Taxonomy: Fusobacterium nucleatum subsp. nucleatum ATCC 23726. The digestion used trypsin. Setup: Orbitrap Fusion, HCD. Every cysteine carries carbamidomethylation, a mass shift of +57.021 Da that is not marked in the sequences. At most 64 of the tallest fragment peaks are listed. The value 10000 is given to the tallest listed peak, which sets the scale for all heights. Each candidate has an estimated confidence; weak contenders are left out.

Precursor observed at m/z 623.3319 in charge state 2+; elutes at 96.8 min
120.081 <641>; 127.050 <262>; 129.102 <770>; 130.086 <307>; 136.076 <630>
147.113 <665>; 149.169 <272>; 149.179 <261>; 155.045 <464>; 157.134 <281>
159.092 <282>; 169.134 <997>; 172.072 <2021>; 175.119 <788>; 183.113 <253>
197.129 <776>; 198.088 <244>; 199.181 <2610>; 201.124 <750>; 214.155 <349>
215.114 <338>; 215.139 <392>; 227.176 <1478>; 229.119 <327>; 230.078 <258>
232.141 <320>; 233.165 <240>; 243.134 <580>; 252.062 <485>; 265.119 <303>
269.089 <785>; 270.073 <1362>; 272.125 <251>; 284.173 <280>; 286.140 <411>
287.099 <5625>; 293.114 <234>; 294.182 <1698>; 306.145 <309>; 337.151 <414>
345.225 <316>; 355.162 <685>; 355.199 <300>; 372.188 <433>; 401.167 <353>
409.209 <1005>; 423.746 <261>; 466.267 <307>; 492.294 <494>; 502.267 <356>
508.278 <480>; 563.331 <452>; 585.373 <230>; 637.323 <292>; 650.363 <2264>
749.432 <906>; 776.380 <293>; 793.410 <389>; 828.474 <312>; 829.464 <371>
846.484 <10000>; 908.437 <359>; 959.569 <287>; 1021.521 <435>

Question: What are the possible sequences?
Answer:
#1 GNDLPVSAFLGR: firm

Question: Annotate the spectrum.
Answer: imm. F (120.08) | b2-NH3 (155.05) | internal PV-CO (169.13) | b2 (172.07) | y1 (175.12) | internal PV (197.13) | internal DL-CO (201.12) | y2-NH3 (215.11) | internal DL (229.12) | internal ND (230.08) | y2 (232.14) | b3-H2O (269.09) | b3-NH3 (270.07) | b3 (287.10) | internal SAF (306.15) | y3 (345.23) | internal PVSA (355.20) | y8^2 (423.75) | y4 (492.29) | internal PVSAF (502.27) | y5 (563.33) | y6 (650.36) | y7 (749.43) | y8-H2O (828.47) | y8-NH3 (829.46) | y8 (846.48) | y9 (959.57)